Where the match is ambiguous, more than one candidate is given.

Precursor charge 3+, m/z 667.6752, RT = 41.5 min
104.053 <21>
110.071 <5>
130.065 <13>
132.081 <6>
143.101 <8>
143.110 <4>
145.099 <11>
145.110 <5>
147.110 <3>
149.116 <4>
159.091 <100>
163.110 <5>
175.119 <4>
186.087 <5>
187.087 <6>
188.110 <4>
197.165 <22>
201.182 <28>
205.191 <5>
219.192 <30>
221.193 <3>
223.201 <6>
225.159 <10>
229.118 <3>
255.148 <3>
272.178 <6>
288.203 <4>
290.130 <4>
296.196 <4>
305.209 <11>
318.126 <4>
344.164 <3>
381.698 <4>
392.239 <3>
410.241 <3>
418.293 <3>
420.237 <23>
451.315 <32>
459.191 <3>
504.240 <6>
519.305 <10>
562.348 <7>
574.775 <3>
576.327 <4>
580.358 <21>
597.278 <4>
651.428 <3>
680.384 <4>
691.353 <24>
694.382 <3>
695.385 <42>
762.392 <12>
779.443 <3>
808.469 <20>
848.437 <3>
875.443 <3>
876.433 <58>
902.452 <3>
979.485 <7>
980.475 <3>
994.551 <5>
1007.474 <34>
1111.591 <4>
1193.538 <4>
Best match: (itraq8)-DVGDANMWIDEK(itraq8)
Match probability: 99%
Formula: C73[13C]14H137N21[15N]2O28S
Calculated mass: 2000.0135 Da
Precursor error: -4.8 ppm
Explained intensity: 63%
Bonds covered: 11 of 11
Order not fixed by the main ion series: none
Fragment annotation:
104.053 <21> immonium M
110.071 <5> unassigned
130.065 <13> unassigned
132.081 <6> unassigned
143.101 <8> unassigned
143.110 <4> unassigned
145.099 <11> unassigned
145.110 <5> unassigned
147.110 <3> unassigned
149.116 <4> unassigned
159.091 <100> immonium W
163.110 <5> unassigned
175.119 <4> unassigned
186.087 <5> internal AN
187.087 <6> unassigned
188.110 <4> unassigned
197.165 <22> unassigned
201.182 <28> unassigned
205.191 <5> unassigned
219.192 <30> unassigned
221.193 <3> unassigned
223.201 <6> unassigned
225.159 <10> unassigned
229.118 <3> internal ID
255.148 <3> unassigned
272.178 <6> unassigned
288.203 <4> unassigned
290.130 <4> internal MW-28
296.196 <4> unassigned
305.209 <11> tag ion
318.126 <4> internal MW
344.164 <3> unassigned
381.698 <4> unassigned
392.239 <3> a1
410.241 <3> unassigned
418.293 <3> unassigned
420.237 <23> b1
451.315 <32> y1
459.191 <3> unassigned
504.240 <6> unassigned
519.305 <10> b2
562.348 <7> y2-18
574.775 <3> unassigned
576.327 <4> b3
580.358 <21> y2
597.278 <4> unassigned
651.428 <3> unassigned
680.384 <4> unassigned
691.353 <24> b4
694.382 <3> unassigned
695.385 <42> y3
762.392 <12> b5
779.443 <3> unassigned
808.469 <20> y4
848.437 <3> a6
875.443 <3> unassigned
876.433 <58> b6
902.452 <3> unassigned
979.485 <7> unassigned
980.475 <3> unassigned
994.551 <5> y5
1007.474 <34> b7
1111.591 <4> unassigned
1193.538 <4> unassigned

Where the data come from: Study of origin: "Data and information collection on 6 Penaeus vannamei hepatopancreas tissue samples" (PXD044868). In terms of species, the sample is from Penaeus vannamei. Recorded for this sample: material: hepatopancreas; treatment: white spot syndrome virus infection; time: 12 h post infection. Proteins were proteolysed with trypsin. Analysis was carried out on Q Exactive HF.